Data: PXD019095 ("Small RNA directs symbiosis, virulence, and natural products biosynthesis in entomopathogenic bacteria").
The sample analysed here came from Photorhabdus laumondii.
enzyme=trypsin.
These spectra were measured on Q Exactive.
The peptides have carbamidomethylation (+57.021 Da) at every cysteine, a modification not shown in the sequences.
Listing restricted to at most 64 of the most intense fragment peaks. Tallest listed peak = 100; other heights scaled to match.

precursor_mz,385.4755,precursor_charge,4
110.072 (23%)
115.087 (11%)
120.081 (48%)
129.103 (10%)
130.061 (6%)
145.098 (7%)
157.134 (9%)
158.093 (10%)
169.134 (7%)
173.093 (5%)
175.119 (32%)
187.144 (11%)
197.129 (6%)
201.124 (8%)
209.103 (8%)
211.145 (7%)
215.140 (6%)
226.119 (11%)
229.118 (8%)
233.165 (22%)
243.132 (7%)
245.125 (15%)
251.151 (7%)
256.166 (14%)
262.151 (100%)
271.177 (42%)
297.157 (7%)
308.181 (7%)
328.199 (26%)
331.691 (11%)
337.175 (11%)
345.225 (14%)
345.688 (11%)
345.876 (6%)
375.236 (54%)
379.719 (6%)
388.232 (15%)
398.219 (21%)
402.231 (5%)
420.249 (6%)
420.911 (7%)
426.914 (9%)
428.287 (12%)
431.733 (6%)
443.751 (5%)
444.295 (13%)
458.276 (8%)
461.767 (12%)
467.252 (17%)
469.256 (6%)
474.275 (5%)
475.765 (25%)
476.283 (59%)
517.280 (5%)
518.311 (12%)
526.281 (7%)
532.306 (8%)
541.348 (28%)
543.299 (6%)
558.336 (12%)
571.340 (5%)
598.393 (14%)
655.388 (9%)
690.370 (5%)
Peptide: FIHAGKPQAITLSR
Probability correct: 99%
Alternatives: none close
Modified residues: none; Elemental formula: C70H115N21O18; Calculated monoisotopic mass: 1537.8729 Da; Mass error: -0.0 ppm; Explained intensity: 58%; Backbone bonds with an ion: 9 of 13; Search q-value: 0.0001; Protein match: Virulence plasmid A protein (GPY51_13260, A0A6L9JSS2); Location: 351-364; Taxon: Photorhabdus laumondii; Measured neutral mass: 1537.873 Da
Ions assigned: imm H (110.072), imm F (120.081), y1-NH3 (158.093), y1 (175.119), int(IT-CO) (187.144), int(IT-H2O) (197.129), int(LS) (201.124), int(HA) (209.103), int(IT) (215.140), int(PQ) (226.119), a2 (233.165), y2-NH3 (245.125), int(IH) (251.151), y2 (262.151), int(PQA) (297.157), y3 (375.236), b3 (398.219), y12³⁺ (426.914), b8-NH3²⁺ (431.733), y4-H2O (458.276), b9-NH3²⁺ (467.252), b4 (469.256), b9²⁺ (475.765), y4 (476.283), b5 (526.281), b10²⁺ (532.306), y11²⁺ (571.340)